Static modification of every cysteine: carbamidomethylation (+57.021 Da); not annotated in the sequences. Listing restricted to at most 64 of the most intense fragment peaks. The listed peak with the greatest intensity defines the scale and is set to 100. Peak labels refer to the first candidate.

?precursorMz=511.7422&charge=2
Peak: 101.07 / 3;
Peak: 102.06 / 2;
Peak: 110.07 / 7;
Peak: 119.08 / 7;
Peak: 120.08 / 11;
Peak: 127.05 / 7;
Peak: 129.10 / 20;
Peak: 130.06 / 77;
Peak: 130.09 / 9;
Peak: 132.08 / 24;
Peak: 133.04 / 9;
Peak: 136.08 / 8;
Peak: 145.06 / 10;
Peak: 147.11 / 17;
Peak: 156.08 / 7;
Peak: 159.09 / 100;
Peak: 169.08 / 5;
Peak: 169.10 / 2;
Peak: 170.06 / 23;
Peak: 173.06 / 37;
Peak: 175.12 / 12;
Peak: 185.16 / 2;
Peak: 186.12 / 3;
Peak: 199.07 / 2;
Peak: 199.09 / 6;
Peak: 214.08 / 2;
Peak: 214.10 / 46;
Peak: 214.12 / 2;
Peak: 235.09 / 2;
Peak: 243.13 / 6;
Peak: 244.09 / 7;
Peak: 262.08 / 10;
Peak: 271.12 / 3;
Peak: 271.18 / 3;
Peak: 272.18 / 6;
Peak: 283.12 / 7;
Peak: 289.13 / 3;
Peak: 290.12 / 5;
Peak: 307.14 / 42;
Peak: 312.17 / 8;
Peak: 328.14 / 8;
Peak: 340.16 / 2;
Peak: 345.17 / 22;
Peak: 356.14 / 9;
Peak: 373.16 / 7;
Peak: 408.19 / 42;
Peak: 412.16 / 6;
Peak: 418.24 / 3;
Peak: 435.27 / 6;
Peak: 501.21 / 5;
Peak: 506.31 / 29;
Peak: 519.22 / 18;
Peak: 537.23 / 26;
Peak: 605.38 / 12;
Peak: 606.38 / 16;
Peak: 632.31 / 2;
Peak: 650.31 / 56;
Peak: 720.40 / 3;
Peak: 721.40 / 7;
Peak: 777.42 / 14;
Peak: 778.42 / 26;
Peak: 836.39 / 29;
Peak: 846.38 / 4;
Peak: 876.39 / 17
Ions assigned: 159.09: immonium W, 650.31: y5, 408.19: y3, 307.14: y2, 836.39: y6, 537.23: y4, 345.17: a2, 129.10: y1-H2O, 519.22: y4-H2O, 147.11: y1, 262.08: TC internal, 130.09: y1-NH3, 133.04: immonium C(cam), 373.16: b2, 243.13: IE internal, 290.12: y2-NH3, 289.13: y2-H2O, 102.06: immonium E, 632.31: y5-H2O
Interpretation: WWIETCK (secure)
Mods: only the fixed ones | Chemical formula: C48H67N11O12S | Mass error: +0.7 ppm | Share of listed intensity explained: 46% | Bond coverage: 6 of 6 | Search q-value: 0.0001 | Measured neutral mass: 1021.470 Da

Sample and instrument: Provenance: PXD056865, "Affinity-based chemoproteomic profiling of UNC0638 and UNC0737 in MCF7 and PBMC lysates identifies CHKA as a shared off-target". This sample is of Homo sapiens origin. Conditions of this sample: strain: peripheral blood mononuclear cells; material: whole cell lysate; extract: affinity pull-down on immobilised UNC0965 (biotinylated UNC0638). Digestion enzyme: trypsin. Source instrument: Q Exactive. Where isotope peaks gave a fragment's charge, it was converted to its singly charged m/z.